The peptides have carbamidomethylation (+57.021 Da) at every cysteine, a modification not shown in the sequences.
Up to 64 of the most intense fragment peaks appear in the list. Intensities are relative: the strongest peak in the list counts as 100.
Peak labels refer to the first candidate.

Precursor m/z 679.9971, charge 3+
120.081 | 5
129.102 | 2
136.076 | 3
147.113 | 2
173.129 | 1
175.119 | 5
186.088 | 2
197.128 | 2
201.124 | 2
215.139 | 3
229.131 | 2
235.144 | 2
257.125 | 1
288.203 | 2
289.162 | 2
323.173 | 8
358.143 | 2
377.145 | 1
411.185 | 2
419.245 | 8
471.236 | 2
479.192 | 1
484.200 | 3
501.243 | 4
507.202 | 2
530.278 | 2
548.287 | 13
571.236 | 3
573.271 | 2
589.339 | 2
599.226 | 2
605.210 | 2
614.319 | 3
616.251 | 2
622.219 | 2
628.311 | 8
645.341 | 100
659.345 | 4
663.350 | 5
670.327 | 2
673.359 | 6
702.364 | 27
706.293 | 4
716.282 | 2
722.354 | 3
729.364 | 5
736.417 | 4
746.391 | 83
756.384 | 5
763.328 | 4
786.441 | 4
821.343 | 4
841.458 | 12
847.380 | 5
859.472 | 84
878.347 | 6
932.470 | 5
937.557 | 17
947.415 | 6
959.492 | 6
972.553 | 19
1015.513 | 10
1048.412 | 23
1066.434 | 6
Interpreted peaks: 645.341 is y5 | 859.472 is y7 | 746.391 is y6 | 1048.412 is b12-18 | 972.553 is y8 | 548.287 is y4 | 841.458 is y7-18 | 419.245 is y3 | 323.173 is y5^2 | 628.311 is y5-17 | 878.347 is b10 | 1066.434 is b12 | 729.364 is y6-17 | 175.119 is y1 | 120.081 is immonium F | 763.328 is b9 | 484.200 is b7-18 | 215.139 is int(IT) | 358.143 is int(PEM) | 186.088 is b3 | 599.226 is b8-17 | 201.124 is int(SL) | 229.131 is a4 | 616.251 is b8 | 530.278 is y4-18 | 288.203 is y2 | 197.128 is int(IT-18) | 377.145 is int(NFD) | 173.129 is int(SL-28) | 257.125 is b4
Best candidate: GAGAGGMNFDTSLITPEMLR
Confidence in the match: 0.99
Molecular formula: C86H140N24O29S2
Precursor error: +1.7 ppm
Explained intensity: 73%
Cleavages seen: 13 of 19
Observed mass: 2036.969 Da
Order taken from the database: G1-G3, G5-N8, T11-S12

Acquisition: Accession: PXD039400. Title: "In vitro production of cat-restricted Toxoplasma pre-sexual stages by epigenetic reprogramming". Species listed for the study: Homo sapiens and Toxoplasma gondii RH. Experimental condition: strain: RH AP2XII-1 mAID / AP2XI-2 mAID; material: infected human foreskin fibroblast cells; genotype: AP2XII-1 and AP2XI-2 conditional double knockdown (auxin-inducible degron); treatment: indole-3-acetic acid (AP2 depletion); time: 48 h; medium: DMEM with 10% fetal bovine serum. Proteins were digested with trypsin. The experiment used Q Exactive HF as its mass spectrometer.